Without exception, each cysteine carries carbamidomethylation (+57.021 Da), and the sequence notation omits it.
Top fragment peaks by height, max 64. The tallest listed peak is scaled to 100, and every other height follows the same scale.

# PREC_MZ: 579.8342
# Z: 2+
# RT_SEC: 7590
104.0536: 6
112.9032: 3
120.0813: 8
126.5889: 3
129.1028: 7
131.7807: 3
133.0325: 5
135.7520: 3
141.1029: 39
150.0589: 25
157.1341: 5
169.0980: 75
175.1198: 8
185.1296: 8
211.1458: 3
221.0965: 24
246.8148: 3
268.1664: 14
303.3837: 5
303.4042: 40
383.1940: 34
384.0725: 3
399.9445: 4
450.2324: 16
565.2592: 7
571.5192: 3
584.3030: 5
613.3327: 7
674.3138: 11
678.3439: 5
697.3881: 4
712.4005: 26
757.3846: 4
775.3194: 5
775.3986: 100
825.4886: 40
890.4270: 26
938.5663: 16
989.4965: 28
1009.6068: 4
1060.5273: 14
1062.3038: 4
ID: KGENLAVLIAM
Probability correct: 99%
Could also be: nothing close
Molecular formula: C51H91N13O15S; Calculated mass: 1157.6478 Da; Precursor error: +5.2 ppm; Backbone bonds with an ion: 5 of 10; From protein: GM14617p (Mccc1, Q9V9T5); Peptide ends: one end was not made by the enzyme; Order not shown by the fragments: K1-A6
Annotated peaks: y1 150.0589, y2 221.0965, b6 613.3327, b7 712.4005, b8 825.4886, b9 938.5663, b10 1009.6068, b2-NH3 169.0980, immonium M 104.0536

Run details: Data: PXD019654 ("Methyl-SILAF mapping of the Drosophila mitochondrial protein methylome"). Species of origin: Drosophila melanogaster. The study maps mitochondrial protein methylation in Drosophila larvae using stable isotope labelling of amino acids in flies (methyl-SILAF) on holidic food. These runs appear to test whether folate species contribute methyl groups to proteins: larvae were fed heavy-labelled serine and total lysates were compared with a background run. The peptides result from digestion with trypsin. Tandem mass spectra were obtained by HCD.